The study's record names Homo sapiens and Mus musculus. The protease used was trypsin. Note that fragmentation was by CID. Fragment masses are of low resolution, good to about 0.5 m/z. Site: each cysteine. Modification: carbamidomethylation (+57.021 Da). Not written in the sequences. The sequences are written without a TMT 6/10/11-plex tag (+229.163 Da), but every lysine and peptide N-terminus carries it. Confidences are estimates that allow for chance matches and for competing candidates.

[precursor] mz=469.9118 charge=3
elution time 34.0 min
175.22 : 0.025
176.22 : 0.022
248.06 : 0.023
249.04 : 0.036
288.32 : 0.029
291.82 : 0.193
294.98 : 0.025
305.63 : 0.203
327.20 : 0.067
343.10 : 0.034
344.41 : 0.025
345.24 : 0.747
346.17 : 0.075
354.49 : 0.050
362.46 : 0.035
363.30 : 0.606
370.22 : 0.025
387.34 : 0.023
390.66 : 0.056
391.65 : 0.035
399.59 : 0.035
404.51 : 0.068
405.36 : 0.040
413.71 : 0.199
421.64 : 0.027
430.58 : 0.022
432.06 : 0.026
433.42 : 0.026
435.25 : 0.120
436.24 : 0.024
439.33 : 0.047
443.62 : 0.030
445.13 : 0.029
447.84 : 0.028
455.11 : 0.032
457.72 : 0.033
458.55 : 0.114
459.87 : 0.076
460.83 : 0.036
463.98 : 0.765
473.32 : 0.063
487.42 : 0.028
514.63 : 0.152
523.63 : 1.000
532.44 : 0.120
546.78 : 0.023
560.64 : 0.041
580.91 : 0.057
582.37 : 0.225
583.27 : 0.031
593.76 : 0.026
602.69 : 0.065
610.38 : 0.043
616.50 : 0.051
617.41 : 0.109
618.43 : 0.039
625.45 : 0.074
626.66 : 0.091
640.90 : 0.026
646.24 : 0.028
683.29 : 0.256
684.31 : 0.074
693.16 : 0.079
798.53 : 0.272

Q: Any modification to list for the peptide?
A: No reportable modification.

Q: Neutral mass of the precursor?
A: Multiplying (m/z − 1.00728) by 3 gives a neutral mass of 1406.714 Da.

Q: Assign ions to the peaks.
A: 175.22 y1, 288.32 y2, 291.82 y4(2+), 305.63 b3(2+), 345.24 b1, 363.30 b4(2+), 413.71 b5(2+), 435.25 y3, 436.24 y3 iso1, 463.98 prec-18(3+), 473.32 b2, 532.44 y8(2+), 582.37 y4 or a3, 610.38 b3, 617.41 b8(2+), 683.29 y5, 684.31 y5 iso1, 798.53 y6

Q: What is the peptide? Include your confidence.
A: DQHDTFFLR
Match probability: 99%

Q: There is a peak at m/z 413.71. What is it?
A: The signal at m/z 413.71 corresponds to b5(2+), namely the first 5 residues (DQHDT), charge 2+.

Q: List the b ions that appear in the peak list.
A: b1, b2, b3, b4, b5 and b8.